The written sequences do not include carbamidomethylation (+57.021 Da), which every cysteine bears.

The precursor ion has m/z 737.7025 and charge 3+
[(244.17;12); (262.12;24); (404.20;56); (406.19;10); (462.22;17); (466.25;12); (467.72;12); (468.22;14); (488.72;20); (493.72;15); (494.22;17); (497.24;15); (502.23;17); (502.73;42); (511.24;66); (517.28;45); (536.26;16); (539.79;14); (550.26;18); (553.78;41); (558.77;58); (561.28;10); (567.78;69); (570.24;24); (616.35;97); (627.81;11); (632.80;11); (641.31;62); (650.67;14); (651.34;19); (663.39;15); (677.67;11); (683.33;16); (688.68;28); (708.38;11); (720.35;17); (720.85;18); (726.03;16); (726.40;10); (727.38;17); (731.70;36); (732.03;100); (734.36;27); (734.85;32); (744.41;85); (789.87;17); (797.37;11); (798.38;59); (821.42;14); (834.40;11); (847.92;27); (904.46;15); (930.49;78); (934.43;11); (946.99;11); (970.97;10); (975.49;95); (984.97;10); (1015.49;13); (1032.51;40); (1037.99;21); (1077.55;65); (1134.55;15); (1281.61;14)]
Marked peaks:
y2: 244.17
b2: 262.12
y3: 404.20
int(FWQ): 462.22
b9 2+: 467.72
b10-H2O 2+: 502.23
b10-NH3 2+: 502.73
b10 2+: 511.24
y4: 517.28
b11-H2O 2+: 558.77
int(FWQV): 561.28
b11 2+: 567.78
b6: 570.24
y5: 616.35
b12-NH3 2+: 632.80
b12 2+: 641.31
y17 3+: 650.67
b7: 683.33
y18 3+: 688.68
y6-NH3: 727.38
precursor-H2O 3+: 731.70
precursor-NH3 3+: 732.03
b13 2+: 734.36
y6: 744.41
b14-NH3 2+: 789.87
b8: 797.37
b14 2+: 798.38
y13 2+: 821.42
b15 2+: 847.92
b16 2+: 904.46
y7: 930.49
b9: 934.43
y16 2+: 946.99
y17 2+: 975.49
y18 2+: 1032.51
y8: 1077.55
b11: 1134.55
b12: 1281.61
Call: FNGGGHLNHSIFWQVLCPK
Estimated probability: 99%
Formula: C102H147N29O25S
Theoretical neutral mass: 2210.0844 Da
Mass error: +0.6 ppm
Cleavages seen: 15 of 18
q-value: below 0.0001
Neutral mass: 2210.086 Da
Residues the ladder does not order: G4-H6, P18-K19

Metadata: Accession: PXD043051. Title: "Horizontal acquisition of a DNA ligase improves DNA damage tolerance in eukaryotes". Origin (species): Adineta vaga. The sample: material: whole animal soluble protein extract. Enzyme: trypsin. Source instrument: timsTOF Pro.